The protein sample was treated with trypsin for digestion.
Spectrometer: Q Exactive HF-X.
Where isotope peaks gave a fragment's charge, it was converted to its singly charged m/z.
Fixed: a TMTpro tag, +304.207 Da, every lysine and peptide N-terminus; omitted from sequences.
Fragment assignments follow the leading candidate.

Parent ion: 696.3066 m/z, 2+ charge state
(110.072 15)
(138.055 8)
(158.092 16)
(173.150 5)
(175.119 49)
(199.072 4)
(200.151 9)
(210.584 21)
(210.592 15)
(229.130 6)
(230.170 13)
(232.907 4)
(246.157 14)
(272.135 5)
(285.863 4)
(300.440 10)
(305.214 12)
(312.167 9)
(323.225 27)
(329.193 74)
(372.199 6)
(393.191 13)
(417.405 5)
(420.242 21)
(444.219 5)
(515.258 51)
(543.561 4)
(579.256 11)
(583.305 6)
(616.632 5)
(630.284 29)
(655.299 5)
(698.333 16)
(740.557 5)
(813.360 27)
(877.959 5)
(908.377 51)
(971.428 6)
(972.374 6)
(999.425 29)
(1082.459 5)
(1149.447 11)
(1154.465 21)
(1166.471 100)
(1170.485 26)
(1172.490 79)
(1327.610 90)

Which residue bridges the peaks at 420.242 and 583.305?
With a residue mass of 163.063, tyrosine (Y) matches the gap of 163.063.

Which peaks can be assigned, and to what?
329.193 is y3-CH4SO; 515.258 is y5-CH4SO; 908.377 is y8-CH4SO; 175.119 is y1; 999.425 is b6; 630.284 is y6-CH4SO; 813.360 is b4; 420.242 is b1; 698.333 is b3; 158.092 is y1-NH3; 246.157 is y2; 393.191 is y3; 305.214 is cleaved tag; 579.256 is y5; 229.130 is y2-NH3; 972.374 is y8; 971.428 is a6; 583.305 is b2; 444.219 is y4-CH4SO; 1082.459 is b7-CH4SO

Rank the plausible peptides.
{"DYN[Deamidated]DADM[Oxidation]AR": "very strong, 99%"}

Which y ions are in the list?
y1, y2, y3, y5 and y8.

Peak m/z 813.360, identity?
Identity of m/z 813.360: b4 - the first 4 residues (DYND), charge 1+.

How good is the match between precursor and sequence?
The expected m/z is 696.3071, making the error -0.6 ppm.